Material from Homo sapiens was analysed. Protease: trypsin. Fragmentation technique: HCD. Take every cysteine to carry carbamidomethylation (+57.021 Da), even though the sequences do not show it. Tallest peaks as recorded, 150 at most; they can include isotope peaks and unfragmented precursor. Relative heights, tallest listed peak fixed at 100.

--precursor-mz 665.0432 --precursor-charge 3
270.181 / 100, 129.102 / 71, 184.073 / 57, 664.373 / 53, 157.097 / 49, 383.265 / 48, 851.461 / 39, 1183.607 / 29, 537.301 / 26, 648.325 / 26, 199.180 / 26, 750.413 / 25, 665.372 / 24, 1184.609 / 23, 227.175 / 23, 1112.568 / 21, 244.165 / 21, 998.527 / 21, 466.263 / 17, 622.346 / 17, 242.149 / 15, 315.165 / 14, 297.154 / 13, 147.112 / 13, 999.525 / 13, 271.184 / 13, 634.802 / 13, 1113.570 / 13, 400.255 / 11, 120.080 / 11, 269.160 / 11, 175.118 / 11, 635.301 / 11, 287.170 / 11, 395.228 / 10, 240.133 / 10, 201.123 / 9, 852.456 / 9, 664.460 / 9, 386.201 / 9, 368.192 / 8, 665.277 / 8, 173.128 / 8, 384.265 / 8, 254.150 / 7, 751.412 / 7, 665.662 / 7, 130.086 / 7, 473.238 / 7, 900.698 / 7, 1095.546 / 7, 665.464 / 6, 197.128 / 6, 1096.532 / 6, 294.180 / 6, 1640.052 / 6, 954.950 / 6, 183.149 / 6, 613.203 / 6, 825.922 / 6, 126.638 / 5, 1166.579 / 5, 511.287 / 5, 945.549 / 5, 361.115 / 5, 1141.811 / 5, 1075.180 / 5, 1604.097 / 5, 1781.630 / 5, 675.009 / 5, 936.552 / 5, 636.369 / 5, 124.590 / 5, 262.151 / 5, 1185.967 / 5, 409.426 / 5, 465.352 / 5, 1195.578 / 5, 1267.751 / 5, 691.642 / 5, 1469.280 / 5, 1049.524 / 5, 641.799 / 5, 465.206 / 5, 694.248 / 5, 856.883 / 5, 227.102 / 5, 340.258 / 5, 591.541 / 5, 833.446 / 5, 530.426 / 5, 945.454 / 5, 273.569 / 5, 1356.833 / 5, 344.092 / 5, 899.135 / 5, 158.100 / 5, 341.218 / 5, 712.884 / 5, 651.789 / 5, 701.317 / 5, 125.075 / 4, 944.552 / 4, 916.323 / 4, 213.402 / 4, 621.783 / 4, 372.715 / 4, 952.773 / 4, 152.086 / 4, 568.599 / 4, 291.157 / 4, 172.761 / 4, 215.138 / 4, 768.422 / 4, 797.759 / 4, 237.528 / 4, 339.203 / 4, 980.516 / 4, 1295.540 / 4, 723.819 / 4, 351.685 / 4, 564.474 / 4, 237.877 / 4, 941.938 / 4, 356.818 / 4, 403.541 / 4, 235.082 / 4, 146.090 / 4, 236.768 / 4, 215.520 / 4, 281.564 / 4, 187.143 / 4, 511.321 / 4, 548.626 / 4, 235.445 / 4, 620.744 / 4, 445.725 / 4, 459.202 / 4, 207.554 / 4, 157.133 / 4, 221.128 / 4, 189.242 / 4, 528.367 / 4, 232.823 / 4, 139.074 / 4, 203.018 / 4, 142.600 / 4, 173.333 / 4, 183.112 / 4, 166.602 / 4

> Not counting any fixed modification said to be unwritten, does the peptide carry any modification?
Yes, the peptide carries carbamylation on the N-terminus.

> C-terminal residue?
K, lysine.

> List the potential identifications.
[+43.0058]-ILIIGGSIANFTNVAATFK (secure, 99%)

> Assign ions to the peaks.
y1+ (147.11), y2+ (294.18), y3+ (395.23), y4+ (466.26), y5+ (537.30), y6+ (636.37), y7+ (750.41), y8+ (851.46), y9+ (998.53), y10+ (1112.57), y11+ (1183.61), b1+ (157.10), b2+ (270.18), b3+ (383.27), y1-NH3+ (130.09), y8-H2O+ (833.45), y9-H2O+ (980.52), y10-NH3+ (1095.55), y11-NH3+ (1166.58), a1+ (129.10), int. SI-CO (173.13), int. SI-H2O (183.11), int. LI-CO (199.18), int. SI (201.12), int. LI (227.18), int. VAA (242.15), int. TNV-H2O (297.15), int. TNV (315.17), int. LII (340.26), int. IIGG (341.22), int. SIAN (386.20), F immonium (120.08), b1+ iso1 (158.10), b2+ iso1 (271.18), b3+ iso1 (384.27), y7+ iso1 (751.41), y9+ iso1 (999.53), y10+ iso1 (1113.57), y11+ iso1 (1184.61)

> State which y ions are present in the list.
y1, y2, y3, y4, y5, y6, y7, y8, y9, y10 and y11.

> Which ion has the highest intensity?
The signal at m/z 270.181 is annotated b2+: the first 2 residues (IL), charge 1+.

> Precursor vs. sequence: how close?
The calculated m/z is 665.0421, so the error is +1.7 ppm.